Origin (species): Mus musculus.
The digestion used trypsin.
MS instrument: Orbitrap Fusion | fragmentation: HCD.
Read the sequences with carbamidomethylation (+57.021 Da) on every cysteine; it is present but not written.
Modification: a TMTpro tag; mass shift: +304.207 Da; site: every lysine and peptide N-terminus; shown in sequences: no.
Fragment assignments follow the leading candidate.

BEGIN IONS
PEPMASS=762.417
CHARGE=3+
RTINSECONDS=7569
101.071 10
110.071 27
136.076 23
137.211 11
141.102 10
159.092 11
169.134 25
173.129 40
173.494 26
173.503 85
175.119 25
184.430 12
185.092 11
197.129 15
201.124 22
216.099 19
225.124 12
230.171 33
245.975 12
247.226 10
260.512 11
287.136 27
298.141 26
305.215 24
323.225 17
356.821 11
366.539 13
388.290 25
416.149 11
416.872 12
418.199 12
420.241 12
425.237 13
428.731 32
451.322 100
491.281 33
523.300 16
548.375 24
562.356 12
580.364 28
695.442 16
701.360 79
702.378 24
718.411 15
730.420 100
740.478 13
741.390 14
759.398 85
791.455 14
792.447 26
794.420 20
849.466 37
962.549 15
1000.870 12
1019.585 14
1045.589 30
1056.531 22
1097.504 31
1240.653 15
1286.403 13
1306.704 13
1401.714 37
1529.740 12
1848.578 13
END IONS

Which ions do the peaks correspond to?
451.322 is y1 +K, 580.364 is y2 +E, 792.447 is y4 +PD, 849.466 is y5 +G, 425.237 is y5++, 1045.589 is y7 +PV, 523.300 is y7++, 491.281 is b2 +GE, 702.378 is b5 +PGG, 759.398 is b6 +G, 1056.531 is b9 +PAE, 1240.653 is b11 +LA, 562.356 is y2-H2O, 741.390 is b6-H2O, 298.141 is PAE internal, 305.215 is whole tag

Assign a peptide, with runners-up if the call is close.
GEPGGGPAELAPVGPDEK
Estimated confidence: 99%

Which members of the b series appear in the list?
b2, b5, b6, b9 and b11.

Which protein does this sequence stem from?
Forkhead box protein G1 (Foxg1, Q60987), residues 120 to 137.

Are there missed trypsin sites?
Zero missed sites.